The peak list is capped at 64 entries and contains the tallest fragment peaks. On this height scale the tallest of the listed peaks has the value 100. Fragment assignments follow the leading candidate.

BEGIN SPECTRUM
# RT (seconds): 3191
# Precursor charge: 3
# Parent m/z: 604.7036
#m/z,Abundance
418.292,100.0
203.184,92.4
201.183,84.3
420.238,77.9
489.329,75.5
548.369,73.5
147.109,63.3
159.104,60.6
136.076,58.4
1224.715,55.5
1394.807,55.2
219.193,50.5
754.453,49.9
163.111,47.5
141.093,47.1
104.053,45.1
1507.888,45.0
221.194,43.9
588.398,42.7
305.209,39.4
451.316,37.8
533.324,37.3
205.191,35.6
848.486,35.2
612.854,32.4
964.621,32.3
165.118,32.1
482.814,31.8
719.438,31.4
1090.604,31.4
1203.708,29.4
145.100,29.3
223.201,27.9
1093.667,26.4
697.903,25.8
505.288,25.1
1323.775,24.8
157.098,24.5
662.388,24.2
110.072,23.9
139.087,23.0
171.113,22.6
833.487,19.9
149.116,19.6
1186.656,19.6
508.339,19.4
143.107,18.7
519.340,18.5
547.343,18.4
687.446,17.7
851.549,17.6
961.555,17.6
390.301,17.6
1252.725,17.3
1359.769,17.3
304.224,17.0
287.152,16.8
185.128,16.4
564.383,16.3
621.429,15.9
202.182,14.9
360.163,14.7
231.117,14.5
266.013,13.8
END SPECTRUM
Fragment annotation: y1 +K(itraq8) = 451.316; y2 +P = 548.369; y4 +FR = 851.549; y5 +L = 964.621; y5++ = 482.814; y6 +E = 1093.667; y6++ = 547.343; y7 +M = 1224.715; y7++ = 612.854; y8 +V = 1323.775; y8++ = 662.388; y9 +A = 1394.807; y9++ = 697.903; b1 +(itraq8)-I = 418.292; b2 +A = 489.329; b3 +V = 588.398; b4 +M = 719.438; b5 +E = 848.486; b6 +L = 961.555; y3-NH3 = 687.446; a1 = 390.301; M immonium = 104.053; cleaved tag = 305.209
Candidates:
#1 (itraq8)-IAVMELFRPK(itraq8) [0.99]
Modified residues: an iTRAQ 8-plex tag on the N-terminus and an iTRAQ 8-plex tag on K10
Monoisotopic mass: 1811.0953 Da
Explained intensity: 39%
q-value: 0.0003
Precursor neutral mass: 1811.089 Da

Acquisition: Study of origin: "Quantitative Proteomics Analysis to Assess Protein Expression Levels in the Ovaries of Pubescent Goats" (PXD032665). Sample source (organism): Capra hircus. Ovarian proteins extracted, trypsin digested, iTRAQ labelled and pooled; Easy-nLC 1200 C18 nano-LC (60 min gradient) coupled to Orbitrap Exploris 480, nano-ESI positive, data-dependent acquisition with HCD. Experimental condition: strain: Anhui white goat; material: ovary; itraq mix: prepubertal and pubertal ovaries. Peptides were generated by digestion with trypsin.